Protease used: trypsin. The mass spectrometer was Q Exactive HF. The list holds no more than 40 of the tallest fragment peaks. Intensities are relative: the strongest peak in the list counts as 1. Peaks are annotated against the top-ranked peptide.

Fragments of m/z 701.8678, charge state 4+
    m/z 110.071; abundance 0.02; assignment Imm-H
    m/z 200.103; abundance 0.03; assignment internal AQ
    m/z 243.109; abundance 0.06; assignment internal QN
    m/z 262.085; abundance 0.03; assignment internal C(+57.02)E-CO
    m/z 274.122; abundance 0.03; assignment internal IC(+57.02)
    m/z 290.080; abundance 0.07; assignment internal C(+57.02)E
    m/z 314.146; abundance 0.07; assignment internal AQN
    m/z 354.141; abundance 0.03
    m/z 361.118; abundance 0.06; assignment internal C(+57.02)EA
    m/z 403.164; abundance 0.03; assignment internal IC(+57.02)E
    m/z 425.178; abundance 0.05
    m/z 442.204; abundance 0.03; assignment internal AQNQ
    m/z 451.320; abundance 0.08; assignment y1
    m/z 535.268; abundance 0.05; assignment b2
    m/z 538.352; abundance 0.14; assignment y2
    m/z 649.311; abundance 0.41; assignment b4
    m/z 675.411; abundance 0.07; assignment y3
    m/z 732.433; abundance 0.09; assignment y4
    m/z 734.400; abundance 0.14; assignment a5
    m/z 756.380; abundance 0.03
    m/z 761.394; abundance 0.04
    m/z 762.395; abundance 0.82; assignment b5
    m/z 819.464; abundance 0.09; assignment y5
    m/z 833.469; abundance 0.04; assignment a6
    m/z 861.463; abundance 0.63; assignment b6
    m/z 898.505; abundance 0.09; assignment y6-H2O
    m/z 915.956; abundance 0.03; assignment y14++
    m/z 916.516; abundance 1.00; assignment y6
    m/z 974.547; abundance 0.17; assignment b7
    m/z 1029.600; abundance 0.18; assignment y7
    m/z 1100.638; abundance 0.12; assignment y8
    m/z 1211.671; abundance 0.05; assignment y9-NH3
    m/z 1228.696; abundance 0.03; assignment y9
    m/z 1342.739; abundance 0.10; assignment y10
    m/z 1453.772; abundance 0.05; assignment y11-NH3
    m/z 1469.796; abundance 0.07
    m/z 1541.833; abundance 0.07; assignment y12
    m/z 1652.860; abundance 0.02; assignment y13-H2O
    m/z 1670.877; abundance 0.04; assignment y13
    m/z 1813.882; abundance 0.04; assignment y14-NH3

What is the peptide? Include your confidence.
(+304.21)-DDGGIVIC(+57.02)EAQNQALPSGHSK(+304.21) 99%